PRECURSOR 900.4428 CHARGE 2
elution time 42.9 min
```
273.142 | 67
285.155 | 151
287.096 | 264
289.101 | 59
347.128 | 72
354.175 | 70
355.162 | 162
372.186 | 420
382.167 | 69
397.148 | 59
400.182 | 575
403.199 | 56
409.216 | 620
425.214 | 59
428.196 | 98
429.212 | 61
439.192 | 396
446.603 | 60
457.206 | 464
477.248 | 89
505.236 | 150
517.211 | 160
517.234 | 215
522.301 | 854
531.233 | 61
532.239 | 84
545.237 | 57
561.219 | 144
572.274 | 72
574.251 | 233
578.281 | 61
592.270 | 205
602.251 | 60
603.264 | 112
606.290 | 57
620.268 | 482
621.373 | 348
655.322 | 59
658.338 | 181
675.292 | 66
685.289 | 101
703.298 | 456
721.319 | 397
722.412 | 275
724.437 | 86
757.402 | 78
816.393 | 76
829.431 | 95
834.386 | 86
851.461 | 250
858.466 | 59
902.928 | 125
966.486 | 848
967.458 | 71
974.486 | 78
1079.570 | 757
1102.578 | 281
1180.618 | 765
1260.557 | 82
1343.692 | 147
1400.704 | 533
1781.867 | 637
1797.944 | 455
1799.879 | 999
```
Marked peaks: y3 = 409.22, y4 = 522.30, y5 = 621.37, y6 = 722.41, y7 = 851.46, y8 = 966.49, y9 = 1079.57, y10 = 1180.62, y11 = 1343.69, y12 = 1400.70, y13^2 = 757.40, b4 = 287.10, b5 = 400.18, b6 = 457.21, b7 = 620.27, b8 = 721.32, b9 = 834.39, b5-H2O = 382.17, b6-H2O = 439.19, b7-H2O = 602.25, b8-H2O = 703.30, b9-H2O = 816.39, b13-H2O = 1260.56, a5 = 372.19, a7 = 592.27, precursor = 1799.88, internal GGGL = 285.16
Best match: DGGGLGYTIDETVIFSR 0.99
Modifications: none
Calculated monoisotopic mass: 1798.8737 Da
Backbone bonds with an ion: 11 of 16
Residues the ladder does not order: D1-G4, F15-R17

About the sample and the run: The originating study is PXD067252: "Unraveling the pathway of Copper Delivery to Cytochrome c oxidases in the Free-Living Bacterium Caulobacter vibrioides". The sample was obtained from Caulobacter vibrioides NA1000. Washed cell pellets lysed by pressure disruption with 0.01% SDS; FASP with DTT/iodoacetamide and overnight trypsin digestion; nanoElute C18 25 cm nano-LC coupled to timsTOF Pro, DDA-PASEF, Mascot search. Sample details: strain: NA1000; material: whole cells. Cleaved with trypsin. Instrument used: timsTOF Pro.